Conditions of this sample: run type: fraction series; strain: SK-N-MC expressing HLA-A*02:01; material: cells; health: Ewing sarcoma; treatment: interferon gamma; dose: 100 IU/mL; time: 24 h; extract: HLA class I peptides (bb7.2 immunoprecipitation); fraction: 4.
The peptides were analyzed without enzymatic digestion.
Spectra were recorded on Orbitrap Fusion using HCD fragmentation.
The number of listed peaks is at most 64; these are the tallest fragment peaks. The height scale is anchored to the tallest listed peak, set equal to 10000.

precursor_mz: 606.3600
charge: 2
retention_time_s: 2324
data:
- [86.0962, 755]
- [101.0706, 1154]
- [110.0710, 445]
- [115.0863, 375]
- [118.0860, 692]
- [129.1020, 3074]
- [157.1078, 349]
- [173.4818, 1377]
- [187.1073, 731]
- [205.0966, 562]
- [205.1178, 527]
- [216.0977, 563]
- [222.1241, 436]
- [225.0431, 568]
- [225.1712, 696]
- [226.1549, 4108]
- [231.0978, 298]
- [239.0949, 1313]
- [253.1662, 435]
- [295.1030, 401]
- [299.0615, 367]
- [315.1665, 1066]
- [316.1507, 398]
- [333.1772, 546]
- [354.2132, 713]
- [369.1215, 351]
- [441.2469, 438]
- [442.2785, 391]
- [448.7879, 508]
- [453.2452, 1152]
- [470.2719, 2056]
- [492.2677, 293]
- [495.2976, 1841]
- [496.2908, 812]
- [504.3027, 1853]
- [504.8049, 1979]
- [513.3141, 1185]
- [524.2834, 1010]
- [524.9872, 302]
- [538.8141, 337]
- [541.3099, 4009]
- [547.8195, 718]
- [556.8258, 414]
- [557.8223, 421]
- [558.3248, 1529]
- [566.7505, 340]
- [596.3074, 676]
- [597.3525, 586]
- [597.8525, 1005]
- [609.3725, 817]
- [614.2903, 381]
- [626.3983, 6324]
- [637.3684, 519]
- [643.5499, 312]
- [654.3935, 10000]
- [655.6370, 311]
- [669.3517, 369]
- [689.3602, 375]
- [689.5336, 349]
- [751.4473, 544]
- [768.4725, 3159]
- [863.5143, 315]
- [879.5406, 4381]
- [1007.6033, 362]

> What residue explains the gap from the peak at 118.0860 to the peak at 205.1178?
The gap comes to 87.0318. The residue that fits is serine (S), residue mass 87.0320.

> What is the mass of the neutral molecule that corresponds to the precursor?
1210.705 Da [(m/z − 1.00728) × 2].

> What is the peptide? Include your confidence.
#1 RLAEALPKQSV | 99%

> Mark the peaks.
| m/z | ion |
|---|---|
| 118.0860 | y1 |
| 205.1178 | y2 |
| 333.1772 | y3 |
| 558.3248 | y5 |
| 470.2719 | b4 |
| 541.3099 | b5 |
| 654.3935 | b6 |
| 751.4473 | b7 |
| 879.5406 | b8 |
| 1007.6033 | b9 |
| 504.3027 | b9(2+) |
| 547.8195 | b10(2+) |
| 187.1073 | y2-H2O |
| 315.1665 | y3-H2O |
| 316.1507 | y3-NH3 |
| 253.1662 | b2-NH3 |
| 453.2452 | b4-NH3 |
| 524.2834 | b5-NH3 |
| 637.3684 | b6-NH3 |
| 495.2976 | b9-H2O(2+) |
| 538.8141 | b10-H2O(2+) |
| 442.2785 | a4 |
| 513.3141 | a5 |
| 626.3983 | a6 |
| 597.3525 | p-H2O(2+) |
| 216.0977 | QS internal |
| 226.1549 | PK internal |
| 354.2132 | PKQ internal |
| 441.2469 | PKQS internal |
| 86.0962 | Imm-L/I |
| 101.0706 | Imm-Q |
| 504.8049 | b9(2+) iso1 |

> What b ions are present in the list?
b4, b5, b6, b7, b8, b9 and b10.

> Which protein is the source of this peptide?
Transcription factor BTF3 (BTF3, P20290), residues 164 to 174.

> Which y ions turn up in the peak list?
y1, y2, y3 and y5.

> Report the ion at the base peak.
m/z 654.3935, ion b6, the first 6 residues (RLAEAL), charge 1+.